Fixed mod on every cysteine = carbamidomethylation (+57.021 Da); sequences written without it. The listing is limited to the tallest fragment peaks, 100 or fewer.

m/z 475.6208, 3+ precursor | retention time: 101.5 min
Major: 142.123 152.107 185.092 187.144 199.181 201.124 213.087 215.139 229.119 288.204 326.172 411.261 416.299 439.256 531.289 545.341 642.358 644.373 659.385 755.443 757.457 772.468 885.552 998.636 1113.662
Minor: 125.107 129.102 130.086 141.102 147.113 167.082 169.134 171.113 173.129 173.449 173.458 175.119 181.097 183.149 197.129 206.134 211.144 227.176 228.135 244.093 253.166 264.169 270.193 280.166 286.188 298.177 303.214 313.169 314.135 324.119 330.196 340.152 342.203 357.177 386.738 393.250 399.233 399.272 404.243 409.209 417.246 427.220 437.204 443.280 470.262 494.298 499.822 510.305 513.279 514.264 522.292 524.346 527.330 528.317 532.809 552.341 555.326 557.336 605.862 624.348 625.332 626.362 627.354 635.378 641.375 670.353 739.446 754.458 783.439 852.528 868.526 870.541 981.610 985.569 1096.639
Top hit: LTPDLILNELRK, 99%
PTMs: none | Backbone bonds with an ion: 10 of 11 | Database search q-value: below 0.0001 | From protein: Beta-eliminating lyase (ltaE, D5RDS2) | Protein positions: 112-123 | Organism: Fusobacterium nucleatum | Precursor neutral mass: 1423.841 Da | Order not fixed by the main ion series: L1-T2
Interpreted peaks: y1-H2O (129.102), y1-NH3 (130.086), y1 (147.113), int. PD-CO (185.092), a2 (187.144), b2-H2O (197.129), int. LI-CO (199.181), int. DL-CO (201.124), int. PD (213.087), b2 (215.139), int. LI (227.176), int. LN (228.135), int. DL (229.119), int. NE (244.093), y4-H2O²⁺ (264.169), int. LR (270.193), y2-NH3 (286.188), y2 (303.214), int. TPD (314.135), int. PDL (326.172), y5²⁺ (330.196), int. DLI (342.203), int. LNE (357.177), y6²⁺ (386.738), int. ELR (399.233), y3-NH3 (399.272), y10³⁺ (404.243), b4-H2O (409.209), y3 (416.299), b4 (427.220), int. PDLI (439.256), y7²⁺ (443.280), int. ILNE (470.262), y8²⁺ (499.822), int. NELR (513.279), b5-H2O (522.292), y4-H2O (527.330), y4-NH3 (528.317), y4 (545.341), int. PDLIL (552.341), y9²⁺ (557.336), y10²⁺ (605.862), b6-H2O (635.378), y5-H2O (641.375), y5-NH3 (642.358), y5 (659.385), y6-H2O (754.458), y6-NH3 (755.443), y6 (772.468), y7-NH3 (868.526), y7 (885.552), y8-NH3 (981.610), y8 (998.636), y9-NH3 (1096.639), y9 (1113.662)

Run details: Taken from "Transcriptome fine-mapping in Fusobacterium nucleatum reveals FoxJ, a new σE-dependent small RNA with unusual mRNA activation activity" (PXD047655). The sample originates from Fusobacterium nucleatum subsp. nucleatum ATCC 23726. Sample details: strain: ATCC 23726; material: cells; genome: NZ_CP028109.1. The digesting enzyme was trypsin. Fragment spectra were generated by HCD and measured on Orbitrap Fusion.